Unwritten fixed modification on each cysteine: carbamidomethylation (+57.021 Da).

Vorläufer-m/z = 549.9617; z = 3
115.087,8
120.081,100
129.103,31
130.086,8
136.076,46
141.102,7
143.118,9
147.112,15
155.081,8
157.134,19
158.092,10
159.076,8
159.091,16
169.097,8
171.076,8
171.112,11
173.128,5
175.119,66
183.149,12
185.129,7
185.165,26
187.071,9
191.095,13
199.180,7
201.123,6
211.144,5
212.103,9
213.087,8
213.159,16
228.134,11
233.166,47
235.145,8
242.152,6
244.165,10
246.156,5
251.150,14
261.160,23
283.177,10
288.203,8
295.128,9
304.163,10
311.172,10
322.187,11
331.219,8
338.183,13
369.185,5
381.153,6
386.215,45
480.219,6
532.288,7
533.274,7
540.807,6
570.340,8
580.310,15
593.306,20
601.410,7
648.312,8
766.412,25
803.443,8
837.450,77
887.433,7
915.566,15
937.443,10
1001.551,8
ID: VLSAIGTTSAVFDPNR (0.90)
Chemical formula: C72H118N20O24
Theoretical neutral mass: 1646.8628 Da
Precursor error: +0.3 ppm
Explained intensity: 29%
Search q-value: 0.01
Stretches of unproven order: V1-L2, S3-V11, F12-D13, P14-N15
Ions assigned: immonium F (120.081) | y1-NH3 (158.092) | y1 (175.119) | a2 (185.165) | b2 (213.159) | int(AIG) (242.152) | y3-NH3 (369.185) | y3 (386.215) | y5 (648.312) | y8-H2O (887.433)

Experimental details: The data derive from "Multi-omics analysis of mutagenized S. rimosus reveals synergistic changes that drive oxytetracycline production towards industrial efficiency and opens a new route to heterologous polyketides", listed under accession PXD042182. The material is from Streptomyces rimosus subsp. rimosus. Recorded for this sample: material: cells. The proteins were cleaved with trypsin. Measurements were performed with Q Exactive HF as the instrument. Peaks come from MaxQuant's processed lists, in which most multiply charged fragments are given as 1+.